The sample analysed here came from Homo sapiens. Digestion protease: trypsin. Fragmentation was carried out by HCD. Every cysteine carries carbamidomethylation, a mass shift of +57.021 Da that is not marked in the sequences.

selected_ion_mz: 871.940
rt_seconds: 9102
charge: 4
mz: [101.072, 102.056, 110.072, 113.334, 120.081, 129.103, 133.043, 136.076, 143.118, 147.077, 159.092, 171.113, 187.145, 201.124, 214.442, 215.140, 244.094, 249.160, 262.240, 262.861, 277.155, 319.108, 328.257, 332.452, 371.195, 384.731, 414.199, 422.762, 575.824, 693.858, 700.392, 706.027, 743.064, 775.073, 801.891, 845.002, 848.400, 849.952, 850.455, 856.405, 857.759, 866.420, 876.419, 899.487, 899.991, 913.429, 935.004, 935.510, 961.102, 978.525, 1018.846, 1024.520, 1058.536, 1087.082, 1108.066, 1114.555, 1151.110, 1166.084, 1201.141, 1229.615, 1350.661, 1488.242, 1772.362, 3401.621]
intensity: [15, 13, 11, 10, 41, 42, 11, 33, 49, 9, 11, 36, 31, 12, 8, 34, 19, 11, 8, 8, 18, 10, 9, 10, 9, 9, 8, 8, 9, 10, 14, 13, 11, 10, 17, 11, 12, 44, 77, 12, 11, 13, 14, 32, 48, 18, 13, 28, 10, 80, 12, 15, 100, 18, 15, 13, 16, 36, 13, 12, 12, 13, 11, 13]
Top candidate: AVENPTATEIQDVCSAVGLNVFLEKNKMYSR via the M+1 peak (fairly confident)
PTMs: only the fixed ones
Monoisotopic mass: 3482.7174 Da
Backbone bonds with an ion: 10 of 30
Protein: Signal recognition particle 19 kDa protein (SRP19, P09132)
Position in protein: 40-70
Species: Homo sapiens
Neutral mass: 3483.731 Da (M+1 peak)
Order not shown by the fragments: A1-V2, E3-N4, P5-E9, Q11-D12, G18-R31
Interpreted peaks: [(849.952, "y14++"), (899.487, "y15++"), (935.004, "y16++"), (978.525, "y17++"), (1058.536, "y18++"), (706.027, "y18+++"), (1108.066, "y19++"), (1229.615, "y21++"), (171.113, "b2"), (414.199, "b4"), (913.429, "b9"), (143.118, "a2"), (319.108, "CSA internal"), (101.072, "immonium Q"), (102.056, "immonium E"), (120.081, "immonium F"), (133.043, "immonium C(cam)"), (136.076, "immonium Y"), (850.455, "y14++ M+1"), (899.991, "y15++ M+1"), (935.510, "y16++ M+1")]